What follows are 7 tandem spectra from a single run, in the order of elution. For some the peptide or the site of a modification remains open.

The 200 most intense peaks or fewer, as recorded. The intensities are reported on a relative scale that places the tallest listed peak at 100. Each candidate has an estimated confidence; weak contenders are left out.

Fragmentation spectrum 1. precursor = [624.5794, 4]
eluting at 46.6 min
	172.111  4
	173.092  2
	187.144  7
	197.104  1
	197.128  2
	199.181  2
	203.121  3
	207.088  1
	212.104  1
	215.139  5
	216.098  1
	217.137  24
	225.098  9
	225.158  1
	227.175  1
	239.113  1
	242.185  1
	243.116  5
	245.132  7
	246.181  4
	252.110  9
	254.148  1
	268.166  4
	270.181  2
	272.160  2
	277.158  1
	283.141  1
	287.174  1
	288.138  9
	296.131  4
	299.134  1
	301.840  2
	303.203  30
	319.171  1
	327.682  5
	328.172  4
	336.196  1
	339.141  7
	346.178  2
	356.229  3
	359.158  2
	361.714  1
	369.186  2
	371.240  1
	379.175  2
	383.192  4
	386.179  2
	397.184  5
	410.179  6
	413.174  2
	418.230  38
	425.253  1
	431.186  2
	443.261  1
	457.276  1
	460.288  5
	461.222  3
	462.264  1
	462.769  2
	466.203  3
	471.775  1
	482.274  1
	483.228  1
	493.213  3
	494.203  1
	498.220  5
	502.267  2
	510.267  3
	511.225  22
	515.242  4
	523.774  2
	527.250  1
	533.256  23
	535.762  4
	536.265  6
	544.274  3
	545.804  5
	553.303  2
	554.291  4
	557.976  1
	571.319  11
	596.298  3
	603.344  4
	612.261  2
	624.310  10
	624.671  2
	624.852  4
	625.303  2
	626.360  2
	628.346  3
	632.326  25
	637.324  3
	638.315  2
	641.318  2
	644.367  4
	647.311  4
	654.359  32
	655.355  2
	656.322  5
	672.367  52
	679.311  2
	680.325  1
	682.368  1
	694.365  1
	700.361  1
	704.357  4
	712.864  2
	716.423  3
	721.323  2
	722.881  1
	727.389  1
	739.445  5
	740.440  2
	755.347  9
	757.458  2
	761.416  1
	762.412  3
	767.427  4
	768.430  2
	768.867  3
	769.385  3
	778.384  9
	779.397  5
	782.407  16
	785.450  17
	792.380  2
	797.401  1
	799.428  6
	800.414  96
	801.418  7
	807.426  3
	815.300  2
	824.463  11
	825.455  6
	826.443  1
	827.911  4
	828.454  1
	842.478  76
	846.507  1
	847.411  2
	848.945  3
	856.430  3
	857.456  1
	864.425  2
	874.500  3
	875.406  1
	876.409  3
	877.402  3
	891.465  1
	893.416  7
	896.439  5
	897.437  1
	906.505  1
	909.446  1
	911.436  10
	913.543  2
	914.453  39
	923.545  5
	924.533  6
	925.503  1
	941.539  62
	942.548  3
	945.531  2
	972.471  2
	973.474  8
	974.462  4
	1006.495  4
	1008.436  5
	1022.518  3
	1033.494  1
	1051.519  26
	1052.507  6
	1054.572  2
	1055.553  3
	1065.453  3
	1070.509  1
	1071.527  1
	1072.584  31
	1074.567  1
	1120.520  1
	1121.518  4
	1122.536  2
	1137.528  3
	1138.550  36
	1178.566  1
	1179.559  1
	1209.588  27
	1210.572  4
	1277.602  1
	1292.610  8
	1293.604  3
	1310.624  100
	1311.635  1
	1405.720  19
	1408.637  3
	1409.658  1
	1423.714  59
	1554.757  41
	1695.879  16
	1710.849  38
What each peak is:
  246.181 y(2)
  303.203 y(3)
  418.230 y(4)
  533.256 y(5)
  632.326 y(6)
  800.414 y(8)
  914.453 y(9)
  1051.519 y(10)
  1138.550 y(11)
  1209.588 y(12)
  1310.624 y(13)
  1423.714 y(14)
  1554.757 y(15)
  1710.849 y(17)
  242.185 b(2)
  356.229 b(3)
  443.261 b(4)
  571.319 b(5)
  672.367 b(6)
  785.450 b(7)
  842.478 b(8)
  941.539 b(9)
  1072.584 b(10)
  1695.879 b(16)
  515.242 y(5)-H2O
  782.407 y(8)-H2O
  896.439 y(9)-H2O
  1121.518 y(11)-NH3
  596.298 y(12)-H2O^2
  1292.610 y(13)-H2O
  647.311 y(13)-NH3^2
  1405.720 y(14)-H2O
  847.411 y(17)-NH3^2
  225.158 b(2)-NH3
  425.253 b(4)-H2O
  553.303 b(5)-H2O
  554.291 b(5)-NH3
  277.158 b(5)-H2O^2
  654.359 b(6)-H2O
  327.682 b(6)-H2O^2
  328.172 b(6)-NH3^2
  824.463 b(8)-H2O
  825.455 b(8)-NH3
  462.264 b(9)-H2O^2
  1054.572 b(10)-H2O
  1055.553 b(10)-NH3
  757.458 a(7)
  913.543 a(9)
  173.092 internal TA
  187.144 internal TI-CO
  197.104 internal SH-CO
  197.128 internal TI-H2O
  207.088 internal SH-H2O
  212.104 internal NP
  215.139 internal TI
  216.098 internal SQ
  217.137 internal MI-CO
  225.098 internal SH
  245.132 internal MI
  252.110 internal HN
  254.148 internal TIG-H2O
  268.166 internal PAV
  270.181 internal IGV
  272.160 internal TIG
  283.141 internal NPA
  288.138 internal GVM
  339.141 internal SHN
  346.178 internal MIT
  383.192 internal PAVD
  397.184 internal TASH
  410.179 internal ASHN
  431.186 internal NSQT
  498.220 internal PAVDN(+0.98)
  801.418 y(8) isotope
  897.437 y(9)-H2O isotope
  942.548 b(9) isotope
  1293.604 y(13)-H2O isotope
  1311.635 y(13) isotope
Putative IDs:
1. KLNSQTIGVMITASHNPAVDN(+0.98)GVK: confident
Theoretical neutral mass: 2494.2850 Da; Error: +1.4 ppm; Explained intensity: 76%; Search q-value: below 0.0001; Species: Sordaria macrospora; Measured neutral mass: 2494.288 Da

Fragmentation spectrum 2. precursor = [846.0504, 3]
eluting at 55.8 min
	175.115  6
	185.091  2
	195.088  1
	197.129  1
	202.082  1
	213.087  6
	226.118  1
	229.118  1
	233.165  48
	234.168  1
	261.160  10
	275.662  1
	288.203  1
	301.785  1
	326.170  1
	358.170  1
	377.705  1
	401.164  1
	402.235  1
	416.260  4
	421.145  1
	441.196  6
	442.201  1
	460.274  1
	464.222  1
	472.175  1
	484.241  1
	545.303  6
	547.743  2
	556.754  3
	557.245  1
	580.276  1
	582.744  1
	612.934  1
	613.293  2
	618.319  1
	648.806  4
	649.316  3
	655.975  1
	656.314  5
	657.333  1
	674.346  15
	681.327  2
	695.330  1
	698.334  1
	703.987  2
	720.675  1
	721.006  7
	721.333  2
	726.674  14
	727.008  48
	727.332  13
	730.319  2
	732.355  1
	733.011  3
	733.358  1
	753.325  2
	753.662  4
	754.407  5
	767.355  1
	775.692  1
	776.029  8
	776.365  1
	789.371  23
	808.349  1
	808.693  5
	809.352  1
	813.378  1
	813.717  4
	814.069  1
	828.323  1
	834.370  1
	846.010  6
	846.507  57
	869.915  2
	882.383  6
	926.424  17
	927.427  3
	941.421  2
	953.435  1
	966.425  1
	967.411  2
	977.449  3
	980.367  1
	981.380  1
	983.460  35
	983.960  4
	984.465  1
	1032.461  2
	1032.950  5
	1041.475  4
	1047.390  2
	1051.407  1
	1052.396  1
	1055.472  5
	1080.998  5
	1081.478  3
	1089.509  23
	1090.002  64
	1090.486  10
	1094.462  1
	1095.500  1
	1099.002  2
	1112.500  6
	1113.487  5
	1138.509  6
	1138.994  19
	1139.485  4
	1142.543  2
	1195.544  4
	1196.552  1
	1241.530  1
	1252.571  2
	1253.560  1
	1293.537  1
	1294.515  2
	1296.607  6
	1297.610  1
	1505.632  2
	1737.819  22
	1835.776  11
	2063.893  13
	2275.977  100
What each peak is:
  175.115 y(1)
  288.203 y(2)
  416.260 y(3)
  545.303 y(4)
  674.346 y(5)
  789.371 y(6)
  926.424 y(7)
  983.460 y(8)
  1112.500 y(9)
  556.754 y(9)^2
  613.293 y(10)^2
  1296.607 y(11)
  648.806 y(11)^2
  1835.776 y(15)
  2063.893 y(17)
  1032.461 y(17)^2
  2275.977 y(19)
  1138.509 y(19)^2
  808.349 y(20)^3
  261.160 b(2)
  966.425 y(8)-NH3
  1094.462 y(9)-H2O
  547.743 y(9)-H2O^2
  1737.819 y(15)-H3PO4
  967.411 y(16)-NH3^2
  1089.509 y(19)-H3PO4^2
  1142.543 b(10)-H3PO4
  1293.537 b(11)-H2O
  1294.515 b(11)-NH3
  233.165 a(2)
  813.378 p-H3PO4^3
  185.091 internal PD-CO
  195.088 internal GH
  213.087 internal PD
  229.118 internal DI
  326.170 internal PDI
  441.196 internal PDID
  234.168 a(2) isotope
  442.201 internal PDID isotope
  813.717 p-H3PO4^3 isotope
  927.427 y(7) isotope
  984.465 y(8) isotope
  1297.610 y(11) isotope
Putative IDs:
1. LFPDIDTRS(+79.97)DALEGHDEEQIR: likely
2. LFPDIDT(+79.97)RSDALEGHDEEQIR: unlikely
Species: Sordaria macrospora; Measured neutral mass: 2535.129 Da

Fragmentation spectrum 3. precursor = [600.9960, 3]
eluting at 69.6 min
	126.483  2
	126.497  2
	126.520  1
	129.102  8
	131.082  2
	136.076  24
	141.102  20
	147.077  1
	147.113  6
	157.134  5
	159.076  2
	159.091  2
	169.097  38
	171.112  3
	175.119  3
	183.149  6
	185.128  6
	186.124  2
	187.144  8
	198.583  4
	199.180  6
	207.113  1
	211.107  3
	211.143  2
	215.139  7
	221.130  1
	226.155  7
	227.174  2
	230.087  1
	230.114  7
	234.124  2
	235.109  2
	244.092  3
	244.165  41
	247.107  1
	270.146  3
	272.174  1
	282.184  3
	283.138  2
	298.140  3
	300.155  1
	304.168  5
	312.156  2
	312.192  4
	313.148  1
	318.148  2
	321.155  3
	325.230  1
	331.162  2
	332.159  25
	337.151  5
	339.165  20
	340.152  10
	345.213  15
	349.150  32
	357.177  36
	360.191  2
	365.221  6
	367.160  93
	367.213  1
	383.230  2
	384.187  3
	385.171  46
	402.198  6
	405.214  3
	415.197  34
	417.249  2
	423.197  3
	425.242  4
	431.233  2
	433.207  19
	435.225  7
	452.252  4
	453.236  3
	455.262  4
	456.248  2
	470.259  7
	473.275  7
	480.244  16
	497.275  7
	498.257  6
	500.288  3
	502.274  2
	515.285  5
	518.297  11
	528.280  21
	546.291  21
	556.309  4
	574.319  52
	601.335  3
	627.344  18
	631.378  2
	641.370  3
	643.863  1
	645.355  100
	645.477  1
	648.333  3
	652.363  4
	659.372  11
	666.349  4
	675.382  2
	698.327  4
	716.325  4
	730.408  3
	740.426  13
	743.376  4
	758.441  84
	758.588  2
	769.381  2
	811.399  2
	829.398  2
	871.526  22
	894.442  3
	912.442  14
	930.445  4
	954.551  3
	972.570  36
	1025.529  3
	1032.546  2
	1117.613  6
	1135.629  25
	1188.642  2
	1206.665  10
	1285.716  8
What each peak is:
  147.113 y(1)
  244.165 y(2)
  345.213 y(3)
  473.275 y(4)
  574.319 y(5)
  645.355 y(6)
  758.441 y(7)
  871.526 y(8)
  972.570 y(9)
  1135.629 y(10)
  1206.665 y(11)
  652.363 y(12)^2
  211.107 b(2)
  298.140 b(3)
  385.171 b(4)
  498.257 b(5)
  666.349 b(7)
  829.398 b(8)
  930.445 b(9)
  129.102 y(1)-H2O
  226.155 y(2)-H2O
  455.262 y(4)-H2O
  456.248 y(4)-NH3
  556.309 y(5)-H2O
  627.344 y(6)-H2O
  740.426 y(7)-H2O
  954.551 y(9)-H2O
  1117.613 y(10)-H2O
  1188.642 y(11)-H2O
  1285.716 y(12)-H2O
  643.863 y(12)-NH3^2
  367.160 b(4)-H2O
  480.244 b(5)-H2O
  648.333 b(7)-H2O
  811.399 b(8)-H2O
  912.442 b(9)-H2O
  1025.529 b(10)-H2O
  270.146 a(3)
  357.177 a(4)
  470.259 a(5)
  141.102 internal PA-CO
  157.134 internal IA-CO
  169.097 internal PA
  183.149 internal IP-CO
  185.128 internal IA
  187.144 internal TL-CO
  199.180 internal LI-CO
  207.113 internal AY-CO
  211.143 internal IP
  215.139 internal TL
  227.174 internal LI
  230.114 internal TQ
  235.109 internal AY
  313.148 internal TQT-H2O
  331.162 internal TQT
  332.159 internal PAY
  402.198 internal ATQT
  433.207 internal PAYT
  546.291 internal PAYTL
  659.372 internal PAYTLI
  136.076 immonium Y
Putative IDs:
1. LD(-18.01)SSIPAYTLIATQTPK: likely
Measured neutral mass: 1799.966 Da

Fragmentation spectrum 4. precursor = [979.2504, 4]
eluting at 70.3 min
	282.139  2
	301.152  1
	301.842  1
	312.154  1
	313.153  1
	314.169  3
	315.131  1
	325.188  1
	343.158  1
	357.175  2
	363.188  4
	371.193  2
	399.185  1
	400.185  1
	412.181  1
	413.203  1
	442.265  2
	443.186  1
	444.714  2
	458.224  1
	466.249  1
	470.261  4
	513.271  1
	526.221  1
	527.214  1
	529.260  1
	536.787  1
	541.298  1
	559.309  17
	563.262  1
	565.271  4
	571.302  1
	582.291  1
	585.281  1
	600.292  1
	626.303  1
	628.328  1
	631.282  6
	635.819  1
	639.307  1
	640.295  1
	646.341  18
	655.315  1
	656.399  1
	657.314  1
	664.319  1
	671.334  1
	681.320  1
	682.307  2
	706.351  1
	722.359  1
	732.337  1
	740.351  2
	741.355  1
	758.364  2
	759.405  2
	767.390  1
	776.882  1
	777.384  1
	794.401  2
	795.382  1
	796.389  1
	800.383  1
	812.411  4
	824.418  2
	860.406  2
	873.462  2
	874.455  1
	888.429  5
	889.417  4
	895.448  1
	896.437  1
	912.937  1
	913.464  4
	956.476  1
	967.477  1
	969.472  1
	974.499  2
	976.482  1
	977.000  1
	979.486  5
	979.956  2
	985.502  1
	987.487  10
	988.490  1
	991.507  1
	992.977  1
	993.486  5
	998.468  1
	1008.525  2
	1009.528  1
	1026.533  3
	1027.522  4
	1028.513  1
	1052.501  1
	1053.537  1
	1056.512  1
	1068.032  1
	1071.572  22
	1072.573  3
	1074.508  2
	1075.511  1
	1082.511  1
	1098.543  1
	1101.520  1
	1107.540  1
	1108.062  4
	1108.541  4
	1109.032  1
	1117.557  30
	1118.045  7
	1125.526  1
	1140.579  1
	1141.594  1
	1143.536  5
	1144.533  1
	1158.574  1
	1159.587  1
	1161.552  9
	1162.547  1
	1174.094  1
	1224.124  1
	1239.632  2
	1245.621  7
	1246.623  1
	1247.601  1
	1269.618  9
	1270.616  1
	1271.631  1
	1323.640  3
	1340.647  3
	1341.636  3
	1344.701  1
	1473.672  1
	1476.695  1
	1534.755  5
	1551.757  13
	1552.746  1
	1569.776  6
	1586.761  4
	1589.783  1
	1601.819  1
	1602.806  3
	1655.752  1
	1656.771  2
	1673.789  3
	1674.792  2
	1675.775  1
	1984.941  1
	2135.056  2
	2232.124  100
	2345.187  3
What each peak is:
  363.188 y(3)
  559.309 y(5)
  646.341 y(6)
  873.462 y(8)
  974.499 y(9)
  1071.572 y(10)
  1158.574 y(11)
  1245.621 y(12)
  1344.701 y(13)
  1601.819 y(16)
  2135.056 y(21)
  1068.032 y(21)^2
  2232.124 y(22)
  2345.187 y(23)
  1551.757 y(30)^2
  314.169 b(3)
  371.193 b(4)
  470.261 b(5)
  585.281 b(6)
  812.411 b(8)
  913.464 b(9)
  1026.533 b(10)
  1140.579 b(11)
  1269.618 b(12)
  1340.647 b(13)
  1569.776 b(15)
  541.298 y(5)-H2O
  628.328 y(6)-H2O
  1053.537 y(10)-H2O
  967.477 y(19)-NH3^2
  1107.540 y(22)-H2O^2
  1108.062 y(22)-NH3^2
  681.320 b(7)-H2O
  682.307 b(7)-NH3
  794.401 b(8)-H2O
  795.382 b(8)-NH3
  895.448 b(9)-H2O
  896.437 b(9)-NH3
  1008.525 b(10)-H2O
  1323.640 b(13)-NH3
  442.265 a(5)
  312.154 internal PVD
  315.131 internal NEA
  343.158 internal N(+0.98)NL
  357.175 internal LNE
  399.185 internal SPVD
  413.203 internal PVDT
  443.186 internal NEAQ
  458.224 internal TLNE
  631.282 internal PPSPHD
  400.185 internal SPVD isotope
  796.389 b(8)-NH3 isotope
  1009.528 b(10)-H2O isotope
  1072.573 y(10) isotope
  1159.587 y(11) isotope
  1246.623 y(12) isotope
  1270.616 b(12) isotope
Putative IDs:
1. LEAGVN(+0.98)NLTLNEAQTLPPSPHDTGVVSSPTNISPVDTK: possible
2. LEAGVNN(+0.98)LTLNEAQTLPPSPHDTGVVSSPTNISPVDTK: possible
Species: Sordaria macrospora; Measured neutral mass: 3912.972 Da

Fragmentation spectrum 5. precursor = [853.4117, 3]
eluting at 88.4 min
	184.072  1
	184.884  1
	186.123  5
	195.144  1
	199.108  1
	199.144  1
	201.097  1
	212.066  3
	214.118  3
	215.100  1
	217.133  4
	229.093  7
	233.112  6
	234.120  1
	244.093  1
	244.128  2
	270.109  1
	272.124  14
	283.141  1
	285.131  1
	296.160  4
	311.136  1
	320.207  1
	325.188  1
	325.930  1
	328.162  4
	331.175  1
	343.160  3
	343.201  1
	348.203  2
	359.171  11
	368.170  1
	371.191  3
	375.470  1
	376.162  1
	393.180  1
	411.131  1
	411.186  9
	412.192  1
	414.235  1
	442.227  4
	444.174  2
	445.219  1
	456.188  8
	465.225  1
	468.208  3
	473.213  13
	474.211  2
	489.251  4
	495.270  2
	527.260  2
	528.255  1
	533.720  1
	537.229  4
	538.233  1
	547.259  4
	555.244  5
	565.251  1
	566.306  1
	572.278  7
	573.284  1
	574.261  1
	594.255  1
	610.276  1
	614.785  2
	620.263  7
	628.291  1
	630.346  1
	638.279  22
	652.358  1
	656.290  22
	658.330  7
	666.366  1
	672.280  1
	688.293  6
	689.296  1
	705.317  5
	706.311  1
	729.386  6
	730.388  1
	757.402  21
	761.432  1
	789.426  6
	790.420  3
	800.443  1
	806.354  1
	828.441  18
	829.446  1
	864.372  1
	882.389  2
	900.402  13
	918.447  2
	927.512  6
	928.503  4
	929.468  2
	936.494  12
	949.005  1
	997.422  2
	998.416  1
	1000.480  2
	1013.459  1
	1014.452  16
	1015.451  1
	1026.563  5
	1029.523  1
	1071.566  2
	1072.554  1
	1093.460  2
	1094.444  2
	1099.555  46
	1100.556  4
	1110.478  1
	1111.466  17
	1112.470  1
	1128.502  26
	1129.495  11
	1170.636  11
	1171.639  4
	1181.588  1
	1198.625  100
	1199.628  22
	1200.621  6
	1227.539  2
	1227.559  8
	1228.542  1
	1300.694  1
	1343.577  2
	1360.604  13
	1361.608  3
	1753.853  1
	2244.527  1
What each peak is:
  233.112 y(2)
  705.317 y(6)
  806.354 y(7)
  1360.604 y(13)
  272.124 b(3)
  371.191 b(4)
  442.227 b(5)
  652.358 b(7)
  789.426 b(8)
  936.494 b(9)
  1099.555 b(10)
  1198.625 b(11)
  215.100 y(2)-H2O
  444.174 y(4)-NH3
  688.293 y(6)-NH3
  1343.577 y(13)-NH3
  918.447 b(18)-H2O^2
  244.128 a(3)
  414.235 a(5)
  761.432 a(8)
  1071.566 a(10)
  296.160 internal PPT
  328.162 internal NNV
  343.160 internal GSTP
  348.203 internal PLH
  359.171 internal PFN
  376.162 internal FNN
  411.186 internal PPTD
  468.208 internal PPTDG
  473.213 internal PFNN
  495.270 internal PLHF
  555.244 internal PPTDGS
  572.278 internal PFNNV
  658.330 internal PLHFY
  757.402 internal PLHFYV
  412.192 internal PPTD isotope
  573.284 internal PFNNV isotope
  689.296 y(6)-NH3 isotope
  1100.556 b(10) isotope
  1199.628 b(11) isotope
  1200.621 b(11) 2nd isotope
  1361.608 y(13) isotope
Putative IDs:
1. GDVVAPLHFYVPPTDGSTPFNNVD: probable
Theoretical neutral mass: 2557.2125 Da; Error: +0.3 ppm; Explained intensity: 53%; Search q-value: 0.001; Species: Sordaria macrospora; Measured neutral mass: 2557.213 Da

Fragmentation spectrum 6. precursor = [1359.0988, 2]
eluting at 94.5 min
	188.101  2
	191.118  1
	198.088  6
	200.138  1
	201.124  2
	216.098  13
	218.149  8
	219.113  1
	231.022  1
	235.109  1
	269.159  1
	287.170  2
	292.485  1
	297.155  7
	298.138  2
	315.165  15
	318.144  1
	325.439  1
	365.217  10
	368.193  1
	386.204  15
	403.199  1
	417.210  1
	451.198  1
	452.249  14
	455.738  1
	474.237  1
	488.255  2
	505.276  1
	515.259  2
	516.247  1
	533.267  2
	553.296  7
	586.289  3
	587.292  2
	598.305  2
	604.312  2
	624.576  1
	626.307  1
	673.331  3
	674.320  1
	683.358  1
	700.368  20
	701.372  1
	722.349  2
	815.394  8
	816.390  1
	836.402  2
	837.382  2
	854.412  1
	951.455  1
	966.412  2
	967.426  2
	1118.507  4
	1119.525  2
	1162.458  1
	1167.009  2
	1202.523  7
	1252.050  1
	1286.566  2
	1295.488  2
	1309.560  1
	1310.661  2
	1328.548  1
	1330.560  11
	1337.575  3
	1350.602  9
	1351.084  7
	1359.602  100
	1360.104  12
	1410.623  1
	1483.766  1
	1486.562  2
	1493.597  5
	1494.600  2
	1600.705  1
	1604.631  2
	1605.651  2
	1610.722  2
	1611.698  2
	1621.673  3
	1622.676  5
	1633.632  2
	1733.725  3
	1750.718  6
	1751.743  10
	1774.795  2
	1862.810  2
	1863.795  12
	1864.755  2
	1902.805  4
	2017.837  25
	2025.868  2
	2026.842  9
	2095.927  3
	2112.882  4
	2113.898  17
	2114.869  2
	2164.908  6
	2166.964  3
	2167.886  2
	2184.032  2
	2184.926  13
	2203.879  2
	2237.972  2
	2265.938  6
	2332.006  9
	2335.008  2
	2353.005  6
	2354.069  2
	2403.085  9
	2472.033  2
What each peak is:
  218.149 y(2)
  365.217 y(3)
  452.249 y(4)
  553.296 y(5)
  700.368 y(6)
  815.394 y(7)
  966.412 y(8)
  1330.560 y(11)
  1493.597 y(12)
  1621.673 y(13)
  1750.718 y(14)
  1863.795 y(15)
  2026.842 y(16)
  2113.898 y(17)
  2184.926 y(18)
  2332.006 y(19)
  216.098 b(2)
  315.165 b(3)
  386.204 b(4)
  533.267 b(5)
  604.312 b(6)
  854.412 b(8)
  1902.805 b(16)
  2017.837 b(17)
  2164.908 b(18)
  2265.938 b(19)
  2353.005 b(20)
  200.138 y(2)-H2O
  201.124 y(2)-NH3
  1604.631 y(13)-NH3
  2167.886 y(18)-NH3
  198.088 b(2)-H2O
  297.155 b(3)-H2O
  298.138 b(3)-NH3
  368.193 b(4)-H2O
  515.259 b(5)-H2O
  516.247 b(5)-NH3
  586.289 b(6)-H2O
  673.331 b(7)-H2O
  674.320 b(7)-NH3
  836.402 b(8)-H2O
  837.382 b(8)-NH3
  2335.008 b(20)-H2O
  188.101 a(2)
  287.170 a(3)
  505.276 a(5)
  2237.972 a(19)
  1350.602 p-NH3^2
  191.118 internal AF-CO
  219.113 internal AF
  235.109 internal SF
  587.292 b(6)-H2O isotope
  701.372 y(6) isotope
  1494.600 y(12) isotope
  1622.676 y(13) isotope
Putative IDs:
1. NTVAFASYLEQYSNYEDFTSFAK, carrying a sodium ion in place of a proton (+21.982 Da) at an undetermined site: probable
Species: Sordaria macrospora; Measured neutral mass: 2716.183 Da

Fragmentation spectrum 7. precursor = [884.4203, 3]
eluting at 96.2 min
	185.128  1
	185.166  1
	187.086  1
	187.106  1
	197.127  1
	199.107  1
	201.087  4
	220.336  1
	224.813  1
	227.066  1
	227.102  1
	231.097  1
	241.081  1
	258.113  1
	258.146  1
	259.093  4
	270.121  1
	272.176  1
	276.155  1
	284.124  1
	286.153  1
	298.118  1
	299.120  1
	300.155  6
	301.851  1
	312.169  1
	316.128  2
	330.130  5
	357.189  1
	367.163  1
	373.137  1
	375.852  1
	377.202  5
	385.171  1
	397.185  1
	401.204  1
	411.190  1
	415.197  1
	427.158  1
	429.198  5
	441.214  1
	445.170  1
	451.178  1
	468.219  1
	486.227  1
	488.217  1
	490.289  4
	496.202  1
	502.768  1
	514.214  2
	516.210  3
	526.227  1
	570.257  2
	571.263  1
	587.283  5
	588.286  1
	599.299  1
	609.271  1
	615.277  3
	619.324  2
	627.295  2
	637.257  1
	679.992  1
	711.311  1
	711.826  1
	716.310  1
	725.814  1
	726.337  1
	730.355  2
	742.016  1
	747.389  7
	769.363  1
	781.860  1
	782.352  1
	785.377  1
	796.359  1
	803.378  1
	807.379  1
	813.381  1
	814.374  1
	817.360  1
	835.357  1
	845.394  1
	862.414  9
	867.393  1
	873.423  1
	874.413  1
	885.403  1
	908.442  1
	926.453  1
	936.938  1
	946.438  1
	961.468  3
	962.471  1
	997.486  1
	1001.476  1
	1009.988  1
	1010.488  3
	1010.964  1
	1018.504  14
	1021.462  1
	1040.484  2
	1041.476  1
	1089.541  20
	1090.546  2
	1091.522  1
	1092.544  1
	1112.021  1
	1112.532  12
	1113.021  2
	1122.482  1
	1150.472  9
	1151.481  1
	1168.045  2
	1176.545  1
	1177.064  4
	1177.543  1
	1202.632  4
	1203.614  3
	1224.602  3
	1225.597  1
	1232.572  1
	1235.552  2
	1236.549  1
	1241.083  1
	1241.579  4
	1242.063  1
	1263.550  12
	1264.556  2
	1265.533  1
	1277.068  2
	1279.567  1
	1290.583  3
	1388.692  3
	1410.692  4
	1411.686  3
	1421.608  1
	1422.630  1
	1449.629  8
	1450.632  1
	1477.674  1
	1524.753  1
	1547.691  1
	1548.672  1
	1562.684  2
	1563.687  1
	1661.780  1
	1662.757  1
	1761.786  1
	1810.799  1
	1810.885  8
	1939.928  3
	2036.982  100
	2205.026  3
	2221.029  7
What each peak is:
  276.155 y(2)
  377.202 y(3)
  490.289 y(4)
  619.324 y(5)
  747.389 y(6)
  862.414 y(7)
  1018.504 y(9)
  1089.541 y(10)
  1202.632 y(11)
  1388.692 y(12)
  1810.885 y(16)
  1939.928 y(17)
  2036.982 y(18)
  1112.021 y(19)^2
  1176.545 y(20)^2
  1241.083 y(21)^2
  300.155 b(3)
  429.198 b(4)
  615.277 b(5)
  1150.472 b(10)
  1263.550 b(11)
  1449.629 b(12)
  258.146 y(2)-H2O
  730.355 y(6)-NH3
  845.394 y(7)-NH3
  1001.476 y(9)-NH3
  1009.988 y(18)-H2O^2
  1010.488 y(18)-NH3^2
  2205.026 y(19)-H2O
  1168.045 y(20)-NH3^2
  1232.572 y(21)-NH3^2
  411.190 b(4)-H2O
  401.204 a(4)
  587.283 a(5)
  1235.552 a(11)
  185.128 internal LA
  199.107 internal PE-CO
  201.087 internal AE
  227.102 internal PE
  231.097 internal TE
  241.081 internal EE-H2O
  259.093 internal EE
  284.124 internal PEG
  298.118 internal EW-H2O
  316.128 internal EW
  330.130 internal AEE
  373.137 internal DQE
  385.171 internal PEGT
  427.158 internal EEW-H2O
  445.170 internal EEW
  516.210 internal AEEW
  299.120 internal EW-H2O isotope
  588.286 a(5) isotope
  1090.546 y(10) isotope
  1151.481 b(10) isotope
  1236.549 a(11) isotope
  1264.556 b(11) isotope
  1450.632 b(12) isotope
Putative IDs:
1. VAEEWPEGTEIWLAGVDQELTEK + a sodium ion in place of a proton (+21.982 Da) (site open): probable
Species: Sordaria macrospora; Measured neutral mass: 2650.239 Da

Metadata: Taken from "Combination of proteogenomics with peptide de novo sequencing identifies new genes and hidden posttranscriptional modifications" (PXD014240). Material from Sordaria macrospora was analysed. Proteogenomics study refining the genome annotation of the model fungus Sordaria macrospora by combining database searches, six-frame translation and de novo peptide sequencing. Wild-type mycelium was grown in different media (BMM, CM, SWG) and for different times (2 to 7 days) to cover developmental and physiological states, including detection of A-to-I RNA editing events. The sample: strain: R19027 (wild type); genotype: wild type; genome: PRJNA391581; material: mycelium; time: 7 days; medium: BMM liquid medium; method: trypsin digestion, pH 8. enzyme=trypsin.